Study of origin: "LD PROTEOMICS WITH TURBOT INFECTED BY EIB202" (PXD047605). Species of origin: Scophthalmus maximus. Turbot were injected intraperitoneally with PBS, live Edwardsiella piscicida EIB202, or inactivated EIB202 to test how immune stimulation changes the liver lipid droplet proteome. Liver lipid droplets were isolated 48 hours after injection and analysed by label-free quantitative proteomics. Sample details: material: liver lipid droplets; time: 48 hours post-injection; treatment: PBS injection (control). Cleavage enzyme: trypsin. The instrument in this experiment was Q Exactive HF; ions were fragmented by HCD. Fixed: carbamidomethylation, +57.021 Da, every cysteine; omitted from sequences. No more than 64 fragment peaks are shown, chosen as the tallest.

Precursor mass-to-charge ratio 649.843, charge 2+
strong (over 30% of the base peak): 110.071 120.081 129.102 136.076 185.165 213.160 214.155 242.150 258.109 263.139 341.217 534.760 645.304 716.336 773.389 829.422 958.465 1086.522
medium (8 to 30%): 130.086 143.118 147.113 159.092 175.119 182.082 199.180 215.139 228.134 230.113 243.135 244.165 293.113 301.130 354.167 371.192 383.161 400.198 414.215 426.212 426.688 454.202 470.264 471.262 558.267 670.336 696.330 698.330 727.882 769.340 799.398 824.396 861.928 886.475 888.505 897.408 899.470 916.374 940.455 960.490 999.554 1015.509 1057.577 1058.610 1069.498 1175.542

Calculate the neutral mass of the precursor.
First m/z − 1.00728, then × 2: 1297.671 Da.

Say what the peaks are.
263.139 (y_2 +PF) | 400.198 (y_3 +H) | 558.267 (y_5 +GT) | 645.304 (y_6 +S) | 716.336 (y_7 +A) | 829.422 (y_8 +I) | 958.465 (y_9 +E) | 1086.522 (y_10 +Q) | 213.160 (b_2 +VL) | 341.217 (b_3 +Q) | 470.264 (b_4 +E) | 698.330 (y_7-H2O) | 940.455 (y_9-H2O) | 1069.498 (y_10-NH3) | 534.760 (y_10-H2O²⁺) | 185.165 (a_2) | 214.155 (internal LQ-CO) | 215.139 (internal EI-CO) | 230.113 (internal QE-CO) | 242.150 (internal LQ) | 243.135 (internal EI) | 258.109 (internal QE) | 371.192 (internal LQE) | 110.071 (immonium H) | 120.081 (immonium F)

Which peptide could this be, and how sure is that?
1) VLQEIASGTHPF (99%)